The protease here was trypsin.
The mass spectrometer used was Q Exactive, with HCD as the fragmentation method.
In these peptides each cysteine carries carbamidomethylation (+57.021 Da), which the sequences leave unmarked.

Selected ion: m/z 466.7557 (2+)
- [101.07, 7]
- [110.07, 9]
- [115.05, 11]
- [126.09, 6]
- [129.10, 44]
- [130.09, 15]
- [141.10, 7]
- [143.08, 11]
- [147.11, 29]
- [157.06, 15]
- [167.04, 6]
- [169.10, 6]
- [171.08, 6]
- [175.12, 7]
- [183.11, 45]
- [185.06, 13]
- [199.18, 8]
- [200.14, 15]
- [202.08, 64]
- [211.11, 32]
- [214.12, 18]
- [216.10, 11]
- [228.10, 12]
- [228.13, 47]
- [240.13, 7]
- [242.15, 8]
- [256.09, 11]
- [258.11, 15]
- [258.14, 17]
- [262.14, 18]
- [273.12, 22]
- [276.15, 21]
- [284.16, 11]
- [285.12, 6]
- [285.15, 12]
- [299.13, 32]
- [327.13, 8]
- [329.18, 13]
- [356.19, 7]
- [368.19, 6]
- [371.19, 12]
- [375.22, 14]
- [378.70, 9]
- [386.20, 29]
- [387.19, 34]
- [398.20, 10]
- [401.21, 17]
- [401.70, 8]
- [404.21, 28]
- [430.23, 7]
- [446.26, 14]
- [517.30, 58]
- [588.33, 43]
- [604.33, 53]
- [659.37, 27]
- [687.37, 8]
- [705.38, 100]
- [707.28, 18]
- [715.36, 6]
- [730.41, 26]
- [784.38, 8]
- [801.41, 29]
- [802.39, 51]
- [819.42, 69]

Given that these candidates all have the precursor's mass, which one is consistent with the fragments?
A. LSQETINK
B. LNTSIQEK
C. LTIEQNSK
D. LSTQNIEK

B

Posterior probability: 99%
Assignments: y(6) = 705.38, y(7) = 819.42, y(4) = 517.30, y(5) = 604.33, y(7)-NH3 = 802.39, b(2) = 228.13, y(1)-H2O = 129.10, y(3)-NH3 = 387.19, b(2)-NH3 = 211.11, y(7)-H2O = 801.41, y(3)-H2O = 386.20, y(1) = 147.11, y(3) = 404.21, y(2) = 276.15, y(7)-H2O++ = 401.21, y(2)-H2O = 258.14, a(2) = 200.14, internal QE = 258.11, y(1)-NH3 = 130.09, b(3) = 329.18, internal IQE = 371.19, internal NT = 216.10, b(4)-H2O = 398.20, y(7)-NH3++ = 401.70, internal IQ = 242.15, y(6)-H2O = 687.37, internal TSIQ = 430.23, imm Q = 101.07